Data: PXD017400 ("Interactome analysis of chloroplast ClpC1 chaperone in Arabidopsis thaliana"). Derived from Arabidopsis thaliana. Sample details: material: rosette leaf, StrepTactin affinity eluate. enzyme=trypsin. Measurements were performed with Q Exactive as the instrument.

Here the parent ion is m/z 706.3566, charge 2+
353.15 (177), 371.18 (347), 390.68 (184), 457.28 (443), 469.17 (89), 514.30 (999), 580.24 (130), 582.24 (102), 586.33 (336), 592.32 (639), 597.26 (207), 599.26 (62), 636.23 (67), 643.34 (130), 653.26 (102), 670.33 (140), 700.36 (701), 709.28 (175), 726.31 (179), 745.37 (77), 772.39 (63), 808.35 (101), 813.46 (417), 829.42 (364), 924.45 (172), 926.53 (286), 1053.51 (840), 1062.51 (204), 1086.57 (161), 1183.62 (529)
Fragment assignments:
- internal-PC(cam)L, 371.18
- y5, 457.28
- b5-17, 582.24
- y11^2+, 592.32
- b5, 599.26
- y6, 643.34
- y7, 700.36
- y8, 813.46
- y9, 926.53
- y10, 1086.57
- y11, 1183.62
Best hit: NNPC(cam)LIGE(cam)PGVGK, tentative, 60%; else NNPC(cam)LIGEPGVGK(cam), speculative, 10%; else another sequence or form, speculative, 30%
The peaks do not settle the modification site.
Precursor neutral mass: 1410.699 Da